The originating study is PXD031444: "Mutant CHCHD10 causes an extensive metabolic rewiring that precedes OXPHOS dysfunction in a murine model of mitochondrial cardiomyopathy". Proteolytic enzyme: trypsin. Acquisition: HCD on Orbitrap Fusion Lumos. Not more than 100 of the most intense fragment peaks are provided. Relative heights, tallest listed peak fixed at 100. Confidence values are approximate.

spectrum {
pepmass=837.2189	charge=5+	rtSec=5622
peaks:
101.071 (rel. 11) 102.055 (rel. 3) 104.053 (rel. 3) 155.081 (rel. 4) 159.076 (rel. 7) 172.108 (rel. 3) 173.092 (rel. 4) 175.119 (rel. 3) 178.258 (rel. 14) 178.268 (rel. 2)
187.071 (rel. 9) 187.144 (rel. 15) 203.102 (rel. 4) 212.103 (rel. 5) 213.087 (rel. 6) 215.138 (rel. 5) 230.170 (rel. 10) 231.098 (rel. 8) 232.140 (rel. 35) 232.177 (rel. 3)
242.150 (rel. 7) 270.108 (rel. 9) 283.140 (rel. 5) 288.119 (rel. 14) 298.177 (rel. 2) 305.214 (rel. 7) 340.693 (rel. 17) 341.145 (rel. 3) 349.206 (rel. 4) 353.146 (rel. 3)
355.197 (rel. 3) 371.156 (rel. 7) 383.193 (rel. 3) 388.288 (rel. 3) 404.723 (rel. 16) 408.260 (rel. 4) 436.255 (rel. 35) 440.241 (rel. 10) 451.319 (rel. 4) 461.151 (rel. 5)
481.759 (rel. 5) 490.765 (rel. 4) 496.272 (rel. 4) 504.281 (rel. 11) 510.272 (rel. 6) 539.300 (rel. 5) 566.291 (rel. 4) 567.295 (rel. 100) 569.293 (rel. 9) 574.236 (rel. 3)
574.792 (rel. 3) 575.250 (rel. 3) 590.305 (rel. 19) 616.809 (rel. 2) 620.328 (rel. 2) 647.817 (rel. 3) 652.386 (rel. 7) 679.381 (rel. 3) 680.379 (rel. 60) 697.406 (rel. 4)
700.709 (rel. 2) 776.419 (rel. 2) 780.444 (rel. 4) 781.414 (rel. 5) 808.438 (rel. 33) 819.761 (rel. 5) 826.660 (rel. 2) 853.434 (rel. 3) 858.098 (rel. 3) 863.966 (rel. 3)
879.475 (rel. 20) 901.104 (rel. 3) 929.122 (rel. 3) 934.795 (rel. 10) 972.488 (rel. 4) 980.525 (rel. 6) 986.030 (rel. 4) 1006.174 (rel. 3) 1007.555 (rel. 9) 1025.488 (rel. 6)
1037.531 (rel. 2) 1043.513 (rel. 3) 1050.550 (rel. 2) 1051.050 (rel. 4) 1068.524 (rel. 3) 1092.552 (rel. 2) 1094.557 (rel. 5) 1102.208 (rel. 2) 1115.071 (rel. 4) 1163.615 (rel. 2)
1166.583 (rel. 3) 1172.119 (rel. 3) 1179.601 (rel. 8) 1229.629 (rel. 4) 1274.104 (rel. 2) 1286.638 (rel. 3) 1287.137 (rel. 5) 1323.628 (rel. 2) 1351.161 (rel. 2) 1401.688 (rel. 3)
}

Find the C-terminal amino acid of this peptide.
R, that is, arginine.

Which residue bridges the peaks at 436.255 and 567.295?
The difference is 131.040, which corresponds to methionine (M), residue mass 131.040.

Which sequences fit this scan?
(tmtpro)-MMLQATGETITEDDIEELMK(tmtpro)DGDK(tmtpro)NNDGR
Confidence in the match: fairly confident, 90%

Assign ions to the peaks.
101.07 = Imm-Q, 102.06 = Imm-E, 104.05 = Imm-M, 155.08 = int(AT-H2O), 159.08 = int(TG), 173.09 = int(AT), 175.12 = y(1), 187.07 = int(GE), 187.14 = int(TI-CO), 203.10 = int(ET-CO), 213.09 = int(ET-H2O), 215.14 = int(TI), 231.10 = int(ET), 232.14 = y(2), 242.15 = int(LQ), 270.11 = int(TGE-H2O), 288.12 = int(TGE), 305.21 = whole tag, 408.26 = a(1), 436.26 = b(1), 461.15 = int(TEDD), 504.28 = y(6)^2+, 539.30 = a(2), 567.30 = b(2), 575.25 = y(5), 590.31 = y(8)^2+, 647.82 = y(9)^2+, 652.39 = a(3), 679.38 = int(MK(tmtpro)D), 680.38 = b(3), 700.71 = y(13)^3+, 776.42 = int(DK(tmtpro)NN), 780.44 = a(4), 781.41 = y(15)^3+, 808.44 = b(4), 819.76 = y(16)^3+, 858.10 = y(17)^3+, 863.97 = y(10)^2+, 879.48 = b(5), 901.10 = y(18)^3+, 934.80 = y(19)^3+, 972.49 = y(20)^3+, 980.53 = b(6), 986.03 = y(12)^2+, 1006.17 = y(21)^3+, 1007.56 = y(6), 1050.55 = y(13)^2+, 1051.05 = y(13)^2+ M+1, 1115.07 = y(14)^2+, 1166.58 = b(8), 1179.60 = y(8), 1286.64 = y(17)^2+, 1287.14 = y(17)^2+ M+1, 1351.16 = y(18)^2+, 1401.69 = y(19)^2+

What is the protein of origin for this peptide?
Troponin C, slow skeletal and cardiac muscles (Tnnc1, P19123), residues 119 to 147.